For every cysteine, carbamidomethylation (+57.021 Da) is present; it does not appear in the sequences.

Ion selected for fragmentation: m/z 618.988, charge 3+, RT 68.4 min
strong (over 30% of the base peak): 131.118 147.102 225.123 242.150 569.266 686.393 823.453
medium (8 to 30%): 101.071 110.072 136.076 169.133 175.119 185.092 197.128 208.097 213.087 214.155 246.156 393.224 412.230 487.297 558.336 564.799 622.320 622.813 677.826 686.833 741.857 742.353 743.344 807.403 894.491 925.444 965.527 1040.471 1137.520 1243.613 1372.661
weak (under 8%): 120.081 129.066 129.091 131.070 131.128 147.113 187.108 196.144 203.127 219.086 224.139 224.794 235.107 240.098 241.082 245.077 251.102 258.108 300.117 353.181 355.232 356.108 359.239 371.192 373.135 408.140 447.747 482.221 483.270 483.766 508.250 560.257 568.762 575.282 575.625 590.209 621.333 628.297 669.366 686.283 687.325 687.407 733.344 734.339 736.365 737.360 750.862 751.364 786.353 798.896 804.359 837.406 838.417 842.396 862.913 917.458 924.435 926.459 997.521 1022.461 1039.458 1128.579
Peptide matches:
- LQLQEDYAAHQAQLAR (firm, 99%)
Molecular formula: C80H127N25O26 | Theoretical neutral mass: 1853.9384 Da | Matched intensity: 55% | Bonds covered: 14 of 15 | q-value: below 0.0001 | Protein's organism: Chlamydomonas reinhardtii | Precursor neutral mass: 1853.942 Da | Stretches of unproven order: L1-Q2
Ions assigned: 101.071 (Q immonium) | 110.072 (H immonium) | 136.076 (Y immonium) | 175.119 (y1) | 214.155 (a2) | 224.139 (b2-H2O) | 225.123 (b2-NH3) | 235.107 (YA internal) | 240.098 (QE-H2O internal) | 242.150 (b2) | 245.077 (ED internal) | 246.156 (y2) | 258.108 (QE internal) | 353.181 (LQE-H2O internal) | 355.232 (b3) | 359.239 (y3) | 371.192 (LQE internal) | 373.135 (QED internal) | 408.140 (EDY internal) | 412.230 (y7 2+) | 447.747 (y8 2+) | 483.270 (y9 2+) | 487.297 (y4) | 558.336 (y5) | 564.799 (y10 2+) | 669.366 (y6-NH3) | 677.826 (y12-H2O 2+) | 686.393 (y6) | 686.833 (y12 2+) | 741.857 (y13-H2O 2+) | 742.353 (y13-NH3 2+) | 750.862 (y13 2+) | 751.364 (y13 2+ 13C) | 798.896 (y14-NH3 2+) | 807.403 (y14 2+) | 823.453 (y7) | 862.913 (y15-NH3 2+) | 894.491 (y8) | 965.527 (y9) | 1128.579 (y10) | 1243.613 (y11) | 1372.661 (y12)
Probably mixed in: VPDSTDIDAFR (2+), giving 197.128 (b2) | 393.224 (y3) | 508.250 (y4) | 621.333 (y5) | 736.365 (y6) | 837.406 (y7) | 924.435 (y8)

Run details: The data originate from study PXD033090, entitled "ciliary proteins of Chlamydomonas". Taxonomy: Chlamydomonas reinhardtii. Protease used: trypsin. Mass spectrometer: Q Exactive HF. Fragmentation method: HCD.